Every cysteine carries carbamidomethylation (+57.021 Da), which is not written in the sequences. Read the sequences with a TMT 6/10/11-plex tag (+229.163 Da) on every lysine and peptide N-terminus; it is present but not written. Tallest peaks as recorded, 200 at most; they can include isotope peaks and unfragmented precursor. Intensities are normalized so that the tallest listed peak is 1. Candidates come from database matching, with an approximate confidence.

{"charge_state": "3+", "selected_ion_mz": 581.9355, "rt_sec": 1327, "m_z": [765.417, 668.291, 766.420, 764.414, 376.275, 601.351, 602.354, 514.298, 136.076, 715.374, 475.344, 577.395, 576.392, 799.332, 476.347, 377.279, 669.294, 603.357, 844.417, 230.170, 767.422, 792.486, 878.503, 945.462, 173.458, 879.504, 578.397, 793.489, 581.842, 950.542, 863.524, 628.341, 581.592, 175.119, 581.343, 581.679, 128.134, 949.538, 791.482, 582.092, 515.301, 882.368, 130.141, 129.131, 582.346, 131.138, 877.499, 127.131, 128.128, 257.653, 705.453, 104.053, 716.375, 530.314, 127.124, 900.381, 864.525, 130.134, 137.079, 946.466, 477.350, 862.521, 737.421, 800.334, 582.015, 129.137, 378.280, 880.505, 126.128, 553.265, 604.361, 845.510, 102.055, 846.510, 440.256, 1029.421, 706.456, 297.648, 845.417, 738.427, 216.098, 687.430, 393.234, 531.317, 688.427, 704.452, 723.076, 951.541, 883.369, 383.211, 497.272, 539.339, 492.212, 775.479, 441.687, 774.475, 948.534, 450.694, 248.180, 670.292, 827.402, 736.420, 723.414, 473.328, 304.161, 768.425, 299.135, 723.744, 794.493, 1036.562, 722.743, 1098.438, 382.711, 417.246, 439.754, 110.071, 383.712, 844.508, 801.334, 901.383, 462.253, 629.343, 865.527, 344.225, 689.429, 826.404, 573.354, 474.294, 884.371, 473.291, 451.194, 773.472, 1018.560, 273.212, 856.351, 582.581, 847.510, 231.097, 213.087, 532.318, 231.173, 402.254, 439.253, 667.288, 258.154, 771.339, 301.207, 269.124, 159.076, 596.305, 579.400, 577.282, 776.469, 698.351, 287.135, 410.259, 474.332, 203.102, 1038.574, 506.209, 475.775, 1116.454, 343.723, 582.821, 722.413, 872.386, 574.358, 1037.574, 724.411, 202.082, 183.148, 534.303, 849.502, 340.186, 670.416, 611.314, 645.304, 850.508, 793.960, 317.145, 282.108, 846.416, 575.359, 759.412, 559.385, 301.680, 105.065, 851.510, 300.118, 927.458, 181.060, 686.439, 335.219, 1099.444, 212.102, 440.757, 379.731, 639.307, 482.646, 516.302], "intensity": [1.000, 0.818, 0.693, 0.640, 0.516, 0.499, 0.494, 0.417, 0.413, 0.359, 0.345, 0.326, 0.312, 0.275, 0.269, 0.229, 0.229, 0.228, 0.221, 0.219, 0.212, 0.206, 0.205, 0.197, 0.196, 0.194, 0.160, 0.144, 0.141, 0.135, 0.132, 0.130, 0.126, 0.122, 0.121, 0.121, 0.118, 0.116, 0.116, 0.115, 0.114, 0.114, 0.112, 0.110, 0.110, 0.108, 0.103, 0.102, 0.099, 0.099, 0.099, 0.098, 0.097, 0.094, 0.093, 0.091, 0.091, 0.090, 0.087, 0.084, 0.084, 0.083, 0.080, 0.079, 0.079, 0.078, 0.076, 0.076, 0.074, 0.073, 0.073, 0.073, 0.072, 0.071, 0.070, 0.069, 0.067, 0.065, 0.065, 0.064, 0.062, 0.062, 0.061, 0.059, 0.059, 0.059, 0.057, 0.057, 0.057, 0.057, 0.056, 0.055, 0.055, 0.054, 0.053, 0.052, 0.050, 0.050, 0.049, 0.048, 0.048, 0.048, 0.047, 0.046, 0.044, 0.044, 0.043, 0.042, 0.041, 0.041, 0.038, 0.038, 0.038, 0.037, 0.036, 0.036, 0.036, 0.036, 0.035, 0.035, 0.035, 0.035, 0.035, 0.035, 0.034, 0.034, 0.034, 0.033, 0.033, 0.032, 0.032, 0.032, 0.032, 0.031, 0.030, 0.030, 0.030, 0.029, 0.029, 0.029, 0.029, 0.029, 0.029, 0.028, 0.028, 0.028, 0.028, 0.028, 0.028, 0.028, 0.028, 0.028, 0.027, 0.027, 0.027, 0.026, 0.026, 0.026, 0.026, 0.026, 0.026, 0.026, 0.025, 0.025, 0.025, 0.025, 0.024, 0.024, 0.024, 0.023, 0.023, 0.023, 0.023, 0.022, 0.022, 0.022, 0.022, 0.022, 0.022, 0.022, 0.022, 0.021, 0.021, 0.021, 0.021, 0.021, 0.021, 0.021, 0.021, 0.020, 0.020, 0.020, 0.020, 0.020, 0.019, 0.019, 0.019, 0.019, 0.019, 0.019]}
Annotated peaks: b3 (668.29) | y4 (514.30) | Imm-Y (136.08) | y6 (715.37) | b4 (799.33) | b3 13C (669.29) | y7 (844.42) | cleaved tag (230.17) | y8 (945.46) | y5 (628.34) | y1 (175.12) | reporter (128.13) | y4 13C (515.30) | b5-H2O (882.37) | reporter (130.14) | reporter (129.13) | reporter (131.14) | reporter (127.13) | reporter (128.13) | y4²⁺ (257.65) | Imm-M (104.05) | y6 13C (716.38) | reporter (127.12) | b5 (900.38) | reporter (130.13) | Imm-Y 13C (137.08) | y8 13C (946.47) | b4 13C (800.33) | reporter (129.14) | reporter (126.13) | b2 (553.27) | Imm-E (102.06) | b6 (1029.42) | y7 13C (845.42) | b1 (393.23) | b5-H2O 13C (883.37) | y4-NH3 (497.27) | b3 13C2 (670.29) | y2 (304.16) | internal-SNP (299.14) | b7-H2O (1098.44) | y3 (417.25) | b4 13C2 (801.33) | b5 13C (901.38) | y5 13C (629.34) | y7-H2O (826.40) | b5-H2O 13C2 (884.37) | y11³⁺ (451.19) | cleaved tag 13C (231.17) | y4²⁺ 13C (258.15) | a4 (771.34) | y6-NH3 (698.35) | y2-NH3 (287.14) | b7 (1116.45) | a5 (872.39) | internal-PLE (340.19) | y5-NH3 (611.31) | y7 13C2 (846.42) | y8-H2O (927.46) | b7-H2O 13C (1099.44) | y4 13C2 (516.30)
Proposed sequence: YCDMTESNPLER (0.99)
Elemental formula: C69[13C]4H115N18[15N]O26S2 | Calculated monoisotopic mass: 1742.7807 Da | Precursor mass error: +2.3 ppm | Share of listed intensity explained: 34% | Protein: Cysteine-rich secretory protein 1 (CRISP1, P54107) | Organism: Homo sapiens

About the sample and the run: The biological material was derived from Homo sapiens. Sample details: material: sperm from semen; clinical group: normal. Peptides were produced with trypsin as the protease. The peptide ions were fragmented by HCD; the mass spectrometer was Orbitrap Fusion.